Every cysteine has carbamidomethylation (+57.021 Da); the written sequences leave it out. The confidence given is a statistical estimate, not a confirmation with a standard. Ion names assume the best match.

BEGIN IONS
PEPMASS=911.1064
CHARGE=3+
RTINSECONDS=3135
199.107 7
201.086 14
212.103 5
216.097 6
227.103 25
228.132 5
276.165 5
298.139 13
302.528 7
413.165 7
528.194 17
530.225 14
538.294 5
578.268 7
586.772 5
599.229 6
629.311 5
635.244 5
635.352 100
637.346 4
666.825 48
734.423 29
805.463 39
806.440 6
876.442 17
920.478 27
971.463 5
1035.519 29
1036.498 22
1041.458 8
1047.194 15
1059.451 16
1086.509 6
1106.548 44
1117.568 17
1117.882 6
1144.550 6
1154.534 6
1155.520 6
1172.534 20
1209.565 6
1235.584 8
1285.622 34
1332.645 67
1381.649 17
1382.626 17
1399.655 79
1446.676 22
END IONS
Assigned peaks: y2+ +TR at 276.165, y4+ +YV at 538.294, y5+ +P at 635.352, y6+ +V at 734.423, y7+ +A at 805.463, y8+ +D at 920.478, y9+ +D at 1035.519, y10+ +A at 1106.548, y11+ +E at 1235.584, y12+ +P at 1332.645, y12++ at 666.825, y13+ +N at 1446.676, y21++ at 1209.565, b2+ +EA at 201.086, b9+ at 1059.451, b9++ at 530.225, b10+ +L at 1172.534, b10++ at 586.772, b11+ +L at 1285.622, b12+ +N at 1399.655, b9-H2O+ at 1041.458, b10-H2O+ at 1154.534, b10-NH3+ at 1155.520, b10-NH3++ at 578.268, b12-H2O+ at 1381.649, b12-NH3+ at 1382.626, PE-CO internal at 199.107, NP internal at 212.103, PE internal at 227.103, NL internal at 228.132, PEA internal at 298.139, PEAD internal at 413.165, PEADD internal at 528.194, PEADDA internal at 599.229
Likeliest peptide: EALDCERANLLNPEADDAVPYVTR
Probability correct: 99%
Modifications: only the fixed ones | Mass error: +2.0 ppm | Intensity explained: 86% | Cleavages seen: 15 of 23 | Source protein: Pyruvate dehydrogenase E1 component (aceE, Q0RFQ0) | Protein's organism: Frankia alni | Observed mass: 2730.297 Da | Stretches of unproven order: E1-A2, D4-N9, Y21-V22, T23-R24

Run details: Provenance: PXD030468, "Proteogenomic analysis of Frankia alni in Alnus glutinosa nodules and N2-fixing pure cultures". The analysed material came from Frankia alni. Recorded for this sample: strain: ACN14a. The protease here was trypsin. These spectra were measured on Q Exactive HF.